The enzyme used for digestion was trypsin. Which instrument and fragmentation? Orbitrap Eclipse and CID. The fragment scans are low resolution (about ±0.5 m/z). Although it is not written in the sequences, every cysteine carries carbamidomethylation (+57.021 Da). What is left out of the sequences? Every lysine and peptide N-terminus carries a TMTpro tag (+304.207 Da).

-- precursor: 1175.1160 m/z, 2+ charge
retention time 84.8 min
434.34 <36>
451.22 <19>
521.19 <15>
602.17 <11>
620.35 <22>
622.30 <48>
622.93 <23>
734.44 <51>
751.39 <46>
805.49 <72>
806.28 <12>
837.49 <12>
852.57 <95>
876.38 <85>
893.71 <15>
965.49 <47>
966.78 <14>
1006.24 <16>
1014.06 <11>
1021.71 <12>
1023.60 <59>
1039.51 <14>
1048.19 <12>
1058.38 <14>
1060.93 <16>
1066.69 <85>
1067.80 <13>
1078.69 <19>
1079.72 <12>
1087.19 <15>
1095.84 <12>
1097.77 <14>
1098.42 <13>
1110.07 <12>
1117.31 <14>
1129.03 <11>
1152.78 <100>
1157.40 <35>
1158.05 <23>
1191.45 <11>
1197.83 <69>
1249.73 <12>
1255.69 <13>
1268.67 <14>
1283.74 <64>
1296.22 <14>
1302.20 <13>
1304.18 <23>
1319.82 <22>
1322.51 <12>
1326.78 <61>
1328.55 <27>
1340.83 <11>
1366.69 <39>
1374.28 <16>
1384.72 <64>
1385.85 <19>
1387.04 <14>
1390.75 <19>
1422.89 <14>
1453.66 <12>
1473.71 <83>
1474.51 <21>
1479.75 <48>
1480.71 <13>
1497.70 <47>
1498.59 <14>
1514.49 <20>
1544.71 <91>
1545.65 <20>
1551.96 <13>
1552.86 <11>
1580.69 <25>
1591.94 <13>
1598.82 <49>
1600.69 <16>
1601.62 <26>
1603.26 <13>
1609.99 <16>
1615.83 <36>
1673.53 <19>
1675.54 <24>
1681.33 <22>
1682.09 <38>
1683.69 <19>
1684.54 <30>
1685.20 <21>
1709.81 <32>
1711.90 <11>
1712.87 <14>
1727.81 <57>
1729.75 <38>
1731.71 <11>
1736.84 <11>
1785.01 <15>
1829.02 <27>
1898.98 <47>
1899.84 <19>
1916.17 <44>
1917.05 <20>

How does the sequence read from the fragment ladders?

The 2+ precursor ion, m/z 1175.1160, has neutral mass 2348.217 Da.

y series, reading in from the C-terminus, initial value water plus a proton (19.018):
y1 451.22: +432.20 = K(+304.21)
y3 622.30: +171.08 = a mass that would fit G + N
y4 751.39: +129.09 = E
y5 852.57: +101.18 = T
y6 965.49: +112.92 = L/I
y7 1066.69: +101.20 = T
y8 1197.83: +131.14 = M
y9 1326.78: +128.95 = E
y10 1473.71: +146.93 = F
y11 1544.71: +71.00 = A
y12 1615.83: +71.12 = A
y13 1729.75: +113.92 = N
y14 1829.02: +99.27 = V
y15 1916.17: +87.15 = S
Difference between MH+ and the last y ion: 433.05 = E with the terminal +304.21

The b series is read from the N-terminus and starts from a proton (1.007):
b1 434.34: +433.33 = E with the terminal +304.21
b2 521.19: +86.85 = S
b3 620.35: +99.16 = V
b4 734.44: +114.09 = N
b5 805.49: +71.05 = A
b6 876.38: +70.89 = A
b7 1023.60: +147.22 = F
b8 1152.78: +129.18 = E
b9 1283.74: +130.96 = M
b10 1384.72: +100.98 = T
b11 1497.70: +112.98 = L/I
b12 1598.82: +101.12 = T
b13 1727.81: +128.99 = E
b14 1785.01: +57.20 = G
b15 1898.98: +113.97 = N
Difference between MH+ less water and the last b ion: 432.23 = K(+304.21)

Sequence matched: ESVNAAFEMTLTEGNK (theoretical mass 2348.218 Da). Telling L from I takes more than these masses.

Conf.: 0.99
Peak annotations: 1152.78 (b8) | 852.57 (y5) | 1544.71 (y11) | 876.38 (b6) | 1066.69 (y7) | 1473.71 (y10) | 805.49 (b5) | 1197.83 (y8) | 1283.74 (b9) | 1384.72 (b10) | 1326.78 (y9) | 1023.60 (b7) | 1727.81 (b13) | 734.44 (b4) | 1598.82 (b12) | 622.30 (y3) | 1479.75 (b11-H2O) | 1497.70 (b11) | 965.49 (y6) | 1898.98 (b15) | 751.39 (y4) | 1916.17 (y15) | 1366.69 (b10-H2O) | 1729.75 (y13) | 434.34 (b1) | 1615.83 (y12) | 1709.81 (b13-H2O) | 1829.02 (y14) | 1580.69 (b12-H2O) | 620.35 (b3) | 1474.51 (y10 isotope) | 1545.65 (y11 isotope) | 1917.05 (y15 isotope) | 1385.85 (b10 isotope) | 451.22 (y1) | 1899.84 (b15 isotope) | 521.19 (b2) | 1785.01 (b14) | 1712.87 (y13-NH3) | 1498.59 (b11 isotope) | 1480.71 (b11-H2O isotope) | 1067.80 (y7 isotope) | 1711.90 (y13-H2O)